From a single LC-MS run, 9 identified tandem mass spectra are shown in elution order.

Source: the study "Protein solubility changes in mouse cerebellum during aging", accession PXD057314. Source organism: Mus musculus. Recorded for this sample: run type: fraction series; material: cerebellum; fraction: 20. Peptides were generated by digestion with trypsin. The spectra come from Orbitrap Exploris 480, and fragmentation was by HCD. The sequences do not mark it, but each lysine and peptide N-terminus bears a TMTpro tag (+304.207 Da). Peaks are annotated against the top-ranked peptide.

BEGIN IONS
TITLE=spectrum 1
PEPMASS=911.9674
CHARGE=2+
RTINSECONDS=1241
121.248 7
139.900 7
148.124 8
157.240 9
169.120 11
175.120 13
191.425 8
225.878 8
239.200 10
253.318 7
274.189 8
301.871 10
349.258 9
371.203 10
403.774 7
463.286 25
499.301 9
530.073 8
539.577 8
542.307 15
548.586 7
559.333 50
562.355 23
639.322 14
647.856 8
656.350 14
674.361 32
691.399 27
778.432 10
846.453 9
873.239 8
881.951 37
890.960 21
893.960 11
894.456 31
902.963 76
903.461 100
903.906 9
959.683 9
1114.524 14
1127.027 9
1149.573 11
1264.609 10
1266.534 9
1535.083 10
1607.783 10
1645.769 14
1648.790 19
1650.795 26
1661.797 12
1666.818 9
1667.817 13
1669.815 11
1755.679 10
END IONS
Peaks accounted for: 175.120: y1 +R | 274.189: y2 +V | 559.333: y4 +ER | 674.361: y5 +D | 463.286: b2 +SA | 562.355: b3 +V | 691.399: b4 +E | 778.432: b5 +S | 1149.573: b9 | 1264.609: b10 +D | 542.307: y4-NH3 | 656.350: y5-H2O | 1114.524: y10-H2O | 902.963: precursor-H2O^2+ | 903.461: precursor-NH3^2+
Candidate: SAVESGQADDERVR
Assignment confidence: 0.99

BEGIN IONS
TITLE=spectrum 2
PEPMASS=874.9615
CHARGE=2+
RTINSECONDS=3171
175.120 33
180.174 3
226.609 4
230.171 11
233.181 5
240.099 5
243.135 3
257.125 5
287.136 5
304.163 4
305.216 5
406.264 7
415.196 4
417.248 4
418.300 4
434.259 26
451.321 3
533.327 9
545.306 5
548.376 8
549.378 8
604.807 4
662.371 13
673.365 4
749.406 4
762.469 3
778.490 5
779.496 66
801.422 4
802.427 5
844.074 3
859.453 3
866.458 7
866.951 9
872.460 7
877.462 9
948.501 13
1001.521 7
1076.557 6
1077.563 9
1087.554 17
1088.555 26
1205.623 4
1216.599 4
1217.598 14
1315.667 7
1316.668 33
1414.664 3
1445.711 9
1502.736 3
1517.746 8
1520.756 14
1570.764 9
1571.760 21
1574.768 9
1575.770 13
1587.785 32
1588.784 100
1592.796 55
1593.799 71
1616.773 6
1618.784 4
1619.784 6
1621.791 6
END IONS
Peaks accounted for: 175.120: y1 +R | 304.163: y2 +E | 417.248: y3 +L | 545.306: y4 +Q | 673.365: y5 +Q | 801.422: y6 +Q | 872.460: y7 +A | 1087.554: y9 +SQ | 1216.599: y10 +E | 1315.667: y11 +V | 434.259: b1 +E | 533.327: b2 +V | 662.371: b3 +E | 749.406: b4 +S | 877.462: b5 +Q | 948.501: b6 +A | 1076.557: b7 +Q | 287.136: y2-NH3 | 859.453: b5-H2O | 406.264: a1 | 415.196: internal SQAQ | 305.216: intact tag
Candidate: EVESQAQQQLER
Assignment confidence: 0.99

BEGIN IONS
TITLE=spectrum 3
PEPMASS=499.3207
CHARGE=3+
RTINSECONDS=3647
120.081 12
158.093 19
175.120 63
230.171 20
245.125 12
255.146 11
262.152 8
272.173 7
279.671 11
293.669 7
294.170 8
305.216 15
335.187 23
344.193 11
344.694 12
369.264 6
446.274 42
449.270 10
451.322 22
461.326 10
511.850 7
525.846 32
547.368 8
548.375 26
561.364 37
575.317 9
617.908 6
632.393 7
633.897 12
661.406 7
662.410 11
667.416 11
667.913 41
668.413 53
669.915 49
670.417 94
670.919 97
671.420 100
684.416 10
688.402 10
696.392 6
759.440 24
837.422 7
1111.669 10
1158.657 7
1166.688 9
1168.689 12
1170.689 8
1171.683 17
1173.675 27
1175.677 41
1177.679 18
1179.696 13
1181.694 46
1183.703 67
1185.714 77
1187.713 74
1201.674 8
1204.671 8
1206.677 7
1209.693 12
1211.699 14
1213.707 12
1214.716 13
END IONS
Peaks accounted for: 175.120: y1 +R | 262.152: y2 +S | 446.274: y4 +AI | 575.317: y5 +E | 688.402: y6 +L | 759.440: y7 +A | 369.264: b1^2+ +K | 461.326: b3^2+ +AL | 525.846: b4^2+ +E | 561.364: b5^2+ +A | 617.908: b6^2+ +I | 158.093: y1-NH3 | 245.125: y2-NH3 | 305.216: intact tag
Candidate: KALEAISR
Assignment confidence: 0.99

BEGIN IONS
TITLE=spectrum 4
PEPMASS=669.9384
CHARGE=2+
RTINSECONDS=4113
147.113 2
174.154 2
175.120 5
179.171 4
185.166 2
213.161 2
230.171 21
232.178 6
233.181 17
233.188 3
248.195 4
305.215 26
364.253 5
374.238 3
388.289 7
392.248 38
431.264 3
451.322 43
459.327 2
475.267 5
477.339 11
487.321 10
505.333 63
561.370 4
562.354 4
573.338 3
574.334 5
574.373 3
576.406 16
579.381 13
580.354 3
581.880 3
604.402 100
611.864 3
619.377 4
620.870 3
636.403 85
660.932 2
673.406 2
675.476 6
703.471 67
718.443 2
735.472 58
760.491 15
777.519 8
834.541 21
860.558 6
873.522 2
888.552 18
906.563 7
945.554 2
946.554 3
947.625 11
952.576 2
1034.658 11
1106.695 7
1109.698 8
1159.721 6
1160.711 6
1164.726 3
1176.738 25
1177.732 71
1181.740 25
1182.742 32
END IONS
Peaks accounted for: 451.322: y1 +K | 579.381: y2 +Q | 636.403: y3 +G | 735.472: y4 +V | 834.541: y5 +V | 947.625: y6 +L | 392.248: b1 +S | 505.333: b2 +L | 604.402: b3 +V | 703.471: b4 +V | 760.491: b5 +G | 888.552: b6 +Q | 561.370: y2-H2O | 562.354: y2-NH3 | 619.377: y3-NH3 | 718.443: y4-NH3 | 487.321: b2-H2O | 364.253: a1 | 477.339: a2 | 576.406: a3 | 675.476: a4 | 860.558: a6 | 660.932: precursor-H2O^2+ | 185.166: internal LV-CO | 213.161: internal LV | 305.215: intact tag
Candidate: SLVVGQK
Assignment confidence: 0.99

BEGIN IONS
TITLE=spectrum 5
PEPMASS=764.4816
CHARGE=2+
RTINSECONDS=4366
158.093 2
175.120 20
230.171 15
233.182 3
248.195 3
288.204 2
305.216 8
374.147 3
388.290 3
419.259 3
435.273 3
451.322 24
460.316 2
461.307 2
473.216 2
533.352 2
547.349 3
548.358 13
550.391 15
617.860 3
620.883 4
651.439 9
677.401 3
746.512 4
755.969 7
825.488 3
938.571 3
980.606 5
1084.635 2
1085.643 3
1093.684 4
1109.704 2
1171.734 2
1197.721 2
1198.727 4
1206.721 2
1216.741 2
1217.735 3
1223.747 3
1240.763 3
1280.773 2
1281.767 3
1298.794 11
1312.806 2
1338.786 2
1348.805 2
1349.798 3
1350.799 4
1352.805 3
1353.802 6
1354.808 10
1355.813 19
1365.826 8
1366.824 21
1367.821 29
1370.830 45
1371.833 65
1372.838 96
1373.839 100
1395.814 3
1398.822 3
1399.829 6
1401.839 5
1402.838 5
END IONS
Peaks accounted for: 175.120: y1 +R | 288.204: y2 +L | 435.273: y3 +F | 548.358: y4 +I | 677.401: y5 +E | 1109.704: y6 +K | 419.259: b1 +N | 980.606: b3 +KE | 1093.684: b4 +I | 547.349: b4^2+ | 1240.763: b5 +F | 620.883: b5^2+ | 158.093: y1-NH3 | 755.969: precursor-NH3^2+ | 305.216: intact tag
Candidate: NKEIFLR
Assignment confidence: 0.90

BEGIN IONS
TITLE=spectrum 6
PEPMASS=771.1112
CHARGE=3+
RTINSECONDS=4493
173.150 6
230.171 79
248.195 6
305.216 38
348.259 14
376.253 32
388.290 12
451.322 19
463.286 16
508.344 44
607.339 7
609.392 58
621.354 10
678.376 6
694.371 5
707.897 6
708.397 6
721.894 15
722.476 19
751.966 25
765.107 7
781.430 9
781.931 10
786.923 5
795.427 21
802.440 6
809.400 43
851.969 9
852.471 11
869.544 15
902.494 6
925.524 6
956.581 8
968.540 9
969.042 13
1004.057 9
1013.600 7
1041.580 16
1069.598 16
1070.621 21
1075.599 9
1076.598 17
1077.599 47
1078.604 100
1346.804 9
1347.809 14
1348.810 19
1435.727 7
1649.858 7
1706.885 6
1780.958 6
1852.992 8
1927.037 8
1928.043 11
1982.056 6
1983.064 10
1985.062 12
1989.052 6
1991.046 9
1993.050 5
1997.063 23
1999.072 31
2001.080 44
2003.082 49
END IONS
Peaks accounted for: 451.322: y1 +K | 508.344: y2 +G | 609.392: y3 +T | 722.476: y4 +L | 869.544: y5 +F | 956.581: y6 +S | 1013.600: y7 +G | 1070.621: y8 +G | 751.966: y9^2+ +K | 968.540: y14^2+ | 376.253: b1 +A | 463.286: b2 +S | 607.339: b4 +GS | 694.371: b5 +S | 809.400: b6 +D | 621.354: b7^2+ +K | 678.376: b9^2+ +GG | 721.894: b10^2+ +S | 795.427: b11^2+ +F | 851.969: b12^2+ +L | 902.494: b13^2+ +T | 348.259: a1 | 765.107: precursor-H2O^3+ | 305.216: intact tag | 852.471: b12^2+ isotope | 969.042: y14^2+ isotope
Candidate: ASGSSDKGGSFLTGK
Assignment confidence: 0.99

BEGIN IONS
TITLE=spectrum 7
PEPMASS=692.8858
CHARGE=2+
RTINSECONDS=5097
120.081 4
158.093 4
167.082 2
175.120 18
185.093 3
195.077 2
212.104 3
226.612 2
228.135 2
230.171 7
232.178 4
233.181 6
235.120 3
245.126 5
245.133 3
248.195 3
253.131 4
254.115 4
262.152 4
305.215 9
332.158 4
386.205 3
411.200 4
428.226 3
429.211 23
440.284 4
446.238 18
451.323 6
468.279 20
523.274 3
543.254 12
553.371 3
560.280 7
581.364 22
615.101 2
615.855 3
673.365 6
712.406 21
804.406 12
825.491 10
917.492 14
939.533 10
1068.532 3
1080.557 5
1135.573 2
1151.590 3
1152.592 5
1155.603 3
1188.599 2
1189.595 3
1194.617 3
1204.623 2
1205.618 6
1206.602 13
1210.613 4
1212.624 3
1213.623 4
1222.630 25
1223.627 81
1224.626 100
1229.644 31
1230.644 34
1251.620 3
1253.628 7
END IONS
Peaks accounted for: 175.120: y1 +R | 262.152: y2 +S | 446.238: y4 +PS | 560.280: y5 +N | 673.365: y6 +L | 804.406: y7 +M | 917.492: y8 +I | 468.279: b1 +Y | 581.364: b2 +I | 712.406: b3 +M | 825.491: b4 +L | 939.533: b5 +N | 158.093: y1-NH3 | 245.126: y2-NH3 | 332.158: y3-NH3 | 428.226: y4-H2O | 429.211: y4-NH3 | 543.254: y5-NH3 | 440.284: a1 | 553.371: a2 | 305.215: intact tag
Candidate: YIMLNPSSR
Assignment confidence: 0.99

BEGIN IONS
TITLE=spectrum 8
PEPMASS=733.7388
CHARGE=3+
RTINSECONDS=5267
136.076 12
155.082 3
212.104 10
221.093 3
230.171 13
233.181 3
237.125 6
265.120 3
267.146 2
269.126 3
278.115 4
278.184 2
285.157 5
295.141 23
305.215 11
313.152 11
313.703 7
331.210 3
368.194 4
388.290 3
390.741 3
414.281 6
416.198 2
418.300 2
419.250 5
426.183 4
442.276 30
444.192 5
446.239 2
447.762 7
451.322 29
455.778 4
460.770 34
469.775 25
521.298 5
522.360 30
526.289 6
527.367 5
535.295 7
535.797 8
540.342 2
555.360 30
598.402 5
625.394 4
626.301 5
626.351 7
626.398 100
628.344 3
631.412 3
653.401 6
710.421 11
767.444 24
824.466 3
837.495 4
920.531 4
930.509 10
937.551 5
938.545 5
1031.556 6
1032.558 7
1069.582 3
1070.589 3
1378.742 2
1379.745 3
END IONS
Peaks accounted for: 451.322: y1 +K | 522.360: y2 +A | 653.401: y3 +M | 710.421: y4 +G | 767.444: y5 +G | 930.509: y6 +Y | 1031.556: y7 +T | 442.276: b1 +H | 555.360: b2 +L | 278.184: b2^2+ | 626.398: b3 +A | 313.703: b3^2+ | 390.741: b5^2+ +PG | 837.495: b6 +G | 419.250: b6^2+ | 938.545: b7 +T | 469.775: b7^2+ | 1069.582: b8 +M | 535.295: b8^2+ | 920.531: b7-H2O | 460.770: b7-H2O^2+ | 526.289: b8-H2O^2+ | 626.351: b10-H2O^2+ | 414.281: a1 | 527.367: a2 | 598.402: a3 | 155.082: internal PG | 212.104: internal PGG | 221.093: internal YG | 237.125: internal TY-CO | 265.120: internal TY | 278.115: internal YGG | 313.152: internal PGGT | 444.192: internal PGGTM | 136.076: immonium Y | 305.215: intact tag | 535.797: b8^2+ isotope | 1032.558: y7 isotope | 1070.589: b8 isotope
Candidate: HLAPGGTMVTYGGMAK
Assignment confidence: 0.99

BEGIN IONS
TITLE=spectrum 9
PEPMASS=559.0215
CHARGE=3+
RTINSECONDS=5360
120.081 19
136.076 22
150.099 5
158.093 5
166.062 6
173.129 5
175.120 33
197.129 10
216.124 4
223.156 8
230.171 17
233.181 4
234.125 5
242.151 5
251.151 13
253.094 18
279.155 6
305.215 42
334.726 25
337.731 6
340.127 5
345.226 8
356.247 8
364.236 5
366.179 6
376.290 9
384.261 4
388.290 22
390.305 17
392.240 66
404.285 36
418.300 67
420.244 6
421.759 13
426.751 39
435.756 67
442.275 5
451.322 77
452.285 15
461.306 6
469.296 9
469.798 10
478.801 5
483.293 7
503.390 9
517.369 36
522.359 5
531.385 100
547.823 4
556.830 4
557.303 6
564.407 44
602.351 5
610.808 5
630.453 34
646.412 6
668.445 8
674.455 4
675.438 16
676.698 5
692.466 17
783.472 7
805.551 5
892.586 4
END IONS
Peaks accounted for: 451.322: y1 +K | 564.407: y2 +L | 692.466: y3 +Q | 805.551: y4 +L | 892.586: y5 +S | 418.300: b1 +I | 531.385: b2 +I | 668.445: b3 +H | 334.726: b3^2+ | 783.472: b4 +D | 392.240: b4^2+ | 435.756: b5^2+ +S | 674.455: y3-H2O | 675.438: y3-NH3 | 426.751: b5-H2O^2+ | 483.293: b6-H2O^2+ | 390.305: a1 | 503.390: a2 | 223.156: internal IH-CO | 242.151: internal LQ | 251.151: internal IH | 253.094: internal HD | 340.127: internal HDS | 366.179: internal IHD | 305.215: intact tag
Candidate: IIHDSLQLK
Assignment confidence: 0.99